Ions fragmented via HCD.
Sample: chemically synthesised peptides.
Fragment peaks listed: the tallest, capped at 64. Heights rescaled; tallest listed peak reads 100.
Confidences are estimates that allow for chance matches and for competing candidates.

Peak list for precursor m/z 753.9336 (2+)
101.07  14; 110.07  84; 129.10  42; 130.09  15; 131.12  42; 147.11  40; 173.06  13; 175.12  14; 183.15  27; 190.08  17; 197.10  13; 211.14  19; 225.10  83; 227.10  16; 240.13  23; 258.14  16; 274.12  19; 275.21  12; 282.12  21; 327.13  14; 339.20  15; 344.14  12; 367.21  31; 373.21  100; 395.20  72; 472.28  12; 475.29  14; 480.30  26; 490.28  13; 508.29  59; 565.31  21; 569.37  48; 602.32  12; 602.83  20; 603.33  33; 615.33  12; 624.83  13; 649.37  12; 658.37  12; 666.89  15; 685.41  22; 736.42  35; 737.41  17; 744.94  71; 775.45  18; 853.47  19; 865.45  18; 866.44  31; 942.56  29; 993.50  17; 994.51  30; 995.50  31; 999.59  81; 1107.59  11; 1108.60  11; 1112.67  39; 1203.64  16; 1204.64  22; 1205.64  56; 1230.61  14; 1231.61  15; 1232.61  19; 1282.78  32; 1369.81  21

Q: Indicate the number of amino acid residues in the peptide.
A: 14 residues.

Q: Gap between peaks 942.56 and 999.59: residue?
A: Gap 57.03: glycine (G), residue mass 57.02.

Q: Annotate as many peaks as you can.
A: 147.11 is y1, 475.29 is y4, 942.56 is y8, 999.59 is y9, 1112.67 is y10, 1282.78 is y12, 1369.81 is y13, 685.41 is y13^2, 225.10 is b2, 282.12 is b3, 395.20 is b4, 508.29 is b5, 565.31 is b6, 775.45 is b8, 129.10 is y1-18, 130.09 is y1-17, 490.28 is b5-18, 615.33 is b12-18^2, 197.10 is a2, 367.21 is a4, 480.30 is a5, 744.94 is p-18^2, 183.15 is int PL-28, 211.14 is int PL, 240.13 is int KE-18, 258.14 is int KE, 110.07 is imm(H)

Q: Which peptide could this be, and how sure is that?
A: HSGLIGPLKENTIK
Match probability: 0.99

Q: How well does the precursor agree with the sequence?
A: The calculated m/z is 753.9356, so the error is -2.6 ppm.